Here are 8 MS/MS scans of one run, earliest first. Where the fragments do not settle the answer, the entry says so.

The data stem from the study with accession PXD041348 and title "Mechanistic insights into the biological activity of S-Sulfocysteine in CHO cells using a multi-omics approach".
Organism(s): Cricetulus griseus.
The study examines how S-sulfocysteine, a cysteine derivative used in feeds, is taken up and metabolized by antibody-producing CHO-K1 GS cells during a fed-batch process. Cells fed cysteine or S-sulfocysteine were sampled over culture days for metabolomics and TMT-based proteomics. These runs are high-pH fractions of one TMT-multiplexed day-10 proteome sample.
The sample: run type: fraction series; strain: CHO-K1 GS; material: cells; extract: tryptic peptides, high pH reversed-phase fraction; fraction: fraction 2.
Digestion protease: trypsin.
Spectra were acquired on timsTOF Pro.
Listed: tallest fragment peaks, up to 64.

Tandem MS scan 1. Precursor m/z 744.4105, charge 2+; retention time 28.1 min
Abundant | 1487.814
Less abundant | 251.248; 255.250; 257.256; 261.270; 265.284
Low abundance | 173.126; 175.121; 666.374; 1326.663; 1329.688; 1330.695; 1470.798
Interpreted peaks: y1 +R (175.121), precursor (1487.814)
Best match: [+304.2071]-EAEC[+57.0215]SK[+304.2071]R - 0.60; alternatively other - 0.40
Precursor neutral mass: 1486.806 Da

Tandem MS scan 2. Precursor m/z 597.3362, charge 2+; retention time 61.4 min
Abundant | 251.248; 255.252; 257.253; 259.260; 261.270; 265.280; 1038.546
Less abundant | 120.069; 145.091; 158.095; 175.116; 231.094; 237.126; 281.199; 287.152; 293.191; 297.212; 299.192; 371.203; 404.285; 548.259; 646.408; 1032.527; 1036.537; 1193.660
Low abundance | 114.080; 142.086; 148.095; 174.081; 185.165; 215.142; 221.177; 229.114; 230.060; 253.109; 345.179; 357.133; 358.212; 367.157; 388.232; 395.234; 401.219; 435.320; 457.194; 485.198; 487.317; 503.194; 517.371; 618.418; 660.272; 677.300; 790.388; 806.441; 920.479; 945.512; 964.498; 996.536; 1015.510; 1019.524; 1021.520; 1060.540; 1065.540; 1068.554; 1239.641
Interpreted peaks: y1 +R (175.116), y3 +NV (388.232), y4 +C[+57.0215] (548.259), y5 +E (677.300), y6 +I (790.388), b1 +[+304.2071]-V (404.285), b2 +I (517.371), b3 +E (646.408), b4 +C[+57.0215] (806.441), b5 +N (920.479), y1-17 (158.095), y3-17 (371.203), y5-17 (660.272), a3 (618.418), precursor (1193.660)
Best match: [+304.2071]-VIEC[+57.0215]NVR - 0.90
Chemical formula: C44[13C]7H89N13[15N]2O15S; Explained intensity: 14%; Precursor neutral mass: 1192.658 Da

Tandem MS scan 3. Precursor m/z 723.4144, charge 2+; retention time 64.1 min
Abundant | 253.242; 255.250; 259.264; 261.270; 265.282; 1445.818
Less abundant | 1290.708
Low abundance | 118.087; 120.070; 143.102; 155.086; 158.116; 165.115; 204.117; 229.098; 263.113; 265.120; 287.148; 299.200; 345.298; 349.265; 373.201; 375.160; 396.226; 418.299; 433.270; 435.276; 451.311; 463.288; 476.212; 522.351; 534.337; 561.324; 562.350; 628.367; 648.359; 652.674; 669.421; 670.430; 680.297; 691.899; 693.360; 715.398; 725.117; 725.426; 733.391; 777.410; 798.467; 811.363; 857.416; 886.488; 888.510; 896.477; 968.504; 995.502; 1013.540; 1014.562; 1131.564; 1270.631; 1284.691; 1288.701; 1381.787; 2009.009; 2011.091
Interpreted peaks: y1 +K[+304.2071] (451.311), y2 +A (522.351), y3 +F (669.421), y4 +E (798.467), y6 +QS (1013.540), b1 +[+304.2071]-Q (433.270), b2 +Q (561.324), b3 +S (648.359), b4 +E (777.410), b6 +FA (995.502), precursor (1445.818)
Best match: [+304.2071]-QQSEFAK[+304.2071] - 0.90
Chemical formula: C52[13C]14H106N12[15N]4O19; Explained intensity: 20%; Precursor neutral mass: 1444.814 Da

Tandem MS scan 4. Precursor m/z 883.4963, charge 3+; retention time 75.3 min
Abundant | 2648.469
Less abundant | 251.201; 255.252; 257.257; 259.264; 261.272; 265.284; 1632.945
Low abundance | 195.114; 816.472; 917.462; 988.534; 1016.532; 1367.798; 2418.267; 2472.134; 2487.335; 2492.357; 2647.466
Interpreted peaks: y6 (1367.798), y9 +PPA (1632.945), b7 (917.462), b8 +V (1016.532), a8 (988.534), precursor (2648.469)
Best match: [+304.2071]-GQSGPEGVPPAPEEEK[+304.2071]K[+304.2071] - 0.60; alternatively other - 0.40
Precursor neutral mass: 2647.467 Da

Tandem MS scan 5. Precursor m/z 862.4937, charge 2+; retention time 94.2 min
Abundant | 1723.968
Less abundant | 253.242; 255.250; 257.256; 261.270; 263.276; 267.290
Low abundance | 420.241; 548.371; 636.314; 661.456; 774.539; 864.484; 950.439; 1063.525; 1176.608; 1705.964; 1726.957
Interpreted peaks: y2 +PK[+304.2071] (548.371), y3 +L (661.456), y4 +L (774.539), b1 +[+304.2071]-D (420.241), b3 +TD (636.314), b6 +GQE (950.439), b7 +L (1063.525), b8 +L (1176.608), precursor (1723.968)
Best match: [+304.2071]-DTDGQELLPK[+304.2071] - 0.90
Chemical formula: C63[13C]14H128N14[15N]4O25; Explained intensity: 46%; Precursor neutral mass: 1722.973 Da

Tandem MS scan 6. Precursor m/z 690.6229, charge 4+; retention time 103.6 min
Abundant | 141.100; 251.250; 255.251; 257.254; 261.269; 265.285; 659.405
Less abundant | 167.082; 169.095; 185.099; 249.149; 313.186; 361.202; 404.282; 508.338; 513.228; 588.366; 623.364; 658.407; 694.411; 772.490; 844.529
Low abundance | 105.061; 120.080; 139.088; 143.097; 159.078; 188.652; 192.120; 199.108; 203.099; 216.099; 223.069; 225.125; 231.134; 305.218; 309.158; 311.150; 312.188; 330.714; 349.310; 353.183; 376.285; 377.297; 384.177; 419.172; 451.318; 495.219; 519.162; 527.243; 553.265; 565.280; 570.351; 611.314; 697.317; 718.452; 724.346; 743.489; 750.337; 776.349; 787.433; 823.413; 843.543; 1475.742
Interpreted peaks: y1 +K[+304.2071] (451.318), y2 +G (508.338), y3 +D (623.364), y3^2 (312.188), y4 +A (694.411), b1 +[+304.2071]-V (404.282), b3 +PS (588.366), b4 +A (659.405), b5 +L (772.490), b3-18 (570.351), a1 (376.285), int. PSPA (353.183), int. PASQE (513.228), int. PAASAE (527.243)
Best match: [+304.2071]-VPSALAPASQEPSPAASAEADGK[+304.2071] - 0.90
Chemical formula: C107[13C]14H197N27[15N]4O41; Explained intensity: 22%; From protein: Dynamin-1-like protein (Dnm1l, A0A8C2QMP3); Precursor neutral mass: 2758.462 Da

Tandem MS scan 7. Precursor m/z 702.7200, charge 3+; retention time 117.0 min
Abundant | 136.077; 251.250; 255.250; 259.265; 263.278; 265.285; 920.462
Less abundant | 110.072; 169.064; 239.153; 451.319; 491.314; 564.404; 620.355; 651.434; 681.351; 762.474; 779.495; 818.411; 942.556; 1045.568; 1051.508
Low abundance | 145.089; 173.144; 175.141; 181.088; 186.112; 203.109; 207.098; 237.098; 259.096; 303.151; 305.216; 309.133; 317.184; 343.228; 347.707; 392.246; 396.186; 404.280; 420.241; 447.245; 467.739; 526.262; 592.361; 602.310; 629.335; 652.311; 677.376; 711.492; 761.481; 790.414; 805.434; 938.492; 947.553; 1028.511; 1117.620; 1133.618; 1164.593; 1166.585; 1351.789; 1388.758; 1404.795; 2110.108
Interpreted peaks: y1 +K[+304.2071] (451.319), y2 +L (564.404), y3 +S (651.434), y4 +Q (779.495), y5 +Y (942.556), b1 +[+304.2071]-S (392.246), b2 +V (491.314), b3 +E (620.355), b4 +G (677.376), b5 +Q (805.434), b6 +D (920.462), b7 +M (1051.508), b8 +L (1164.593), y4-18 (761.481), y4-17 (762.474), a3 (592.361), immonium Y (136.077), whole tag (305.216)
Best match: [+304.2071]-SVEGQDMLYQSLK[+304.2071] - 0.99
Chemical formula: C80[13C]14H154N18[15N]4O29S; Explained intensity: 35%; Precursor neutral mass: 2105.138 Da

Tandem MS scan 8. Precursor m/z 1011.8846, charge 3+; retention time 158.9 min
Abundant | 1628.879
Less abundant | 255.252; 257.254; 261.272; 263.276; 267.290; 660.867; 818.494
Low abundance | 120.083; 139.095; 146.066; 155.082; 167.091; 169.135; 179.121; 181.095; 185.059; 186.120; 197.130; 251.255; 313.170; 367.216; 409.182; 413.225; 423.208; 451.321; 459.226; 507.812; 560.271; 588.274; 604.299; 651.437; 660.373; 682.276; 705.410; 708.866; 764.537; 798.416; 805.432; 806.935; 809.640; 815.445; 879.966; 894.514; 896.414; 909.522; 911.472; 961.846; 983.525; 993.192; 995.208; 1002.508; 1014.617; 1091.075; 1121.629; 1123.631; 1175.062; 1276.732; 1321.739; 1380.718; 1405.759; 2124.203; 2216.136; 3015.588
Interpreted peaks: y1 +K[+304.2071] (451.321), y3 +SL (651.437), y5 +EE (909.522), y9^2 (660.867), y12 +PPN (1628.879), y17 (2216.136), b4 (705.410), b5 +L (818.494), b7 +PV (1014.617), b10 +FDE (1405.759), int. PV-28 (169.135), int. PV (197.130), int. PVFD (459.226), immonium F (120.083)
Best match: [+304.2071]-GETILPVFDEPPNPTNVEESLK[+304.2071] - 0.90
Chemical formula: C124[13C]14H219N27[15N]4O44; Explained intensity: 48%; Precursor neutral mass: 3032.632 Da